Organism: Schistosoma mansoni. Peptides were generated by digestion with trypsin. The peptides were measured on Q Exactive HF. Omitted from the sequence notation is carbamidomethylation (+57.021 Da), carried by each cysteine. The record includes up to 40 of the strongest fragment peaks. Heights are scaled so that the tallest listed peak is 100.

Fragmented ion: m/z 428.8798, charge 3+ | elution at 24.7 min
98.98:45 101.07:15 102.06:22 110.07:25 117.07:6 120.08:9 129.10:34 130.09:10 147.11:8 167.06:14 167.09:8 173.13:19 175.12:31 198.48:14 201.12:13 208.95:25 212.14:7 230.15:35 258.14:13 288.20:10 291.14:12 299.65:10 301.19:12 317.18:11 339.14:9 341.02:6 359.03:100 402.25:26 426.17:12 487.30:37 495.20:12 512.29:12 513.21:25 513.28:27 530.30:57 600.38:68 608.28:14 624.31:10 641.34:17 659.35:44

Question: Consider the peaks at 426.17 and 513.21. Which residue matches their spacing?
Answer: Gap of 87.04 observed, consistent with residue mass 87.03 for serine (S).

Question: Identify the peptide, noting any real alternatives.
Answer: SSHNSLEQNLR 0.99

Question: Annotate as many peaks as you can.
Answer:
101.07 Imm-Q
102.06 Imm-E
110.07 Imm-H
175.12 y1
288.20 y2
339.14 int. SHN
402.25 y3
426.17 b4
495.20 b5-H2O
512.29 y4-H2O
513.21 b5
513.28 y4-NH3
530.30 y4
608.28 b6-H2O
641.34 y5-H2O
659.35 y5

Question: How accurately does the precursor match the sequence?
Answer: -3.3 ppm, based on a calculated m/z of 428.8812.

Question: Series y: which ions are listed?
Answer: y1, y2, y3, y4 and y5.

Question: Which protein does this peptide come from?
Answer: Transport and Golgi organization protein 1 (A0A3Q0KDP6), residues 914 to 924.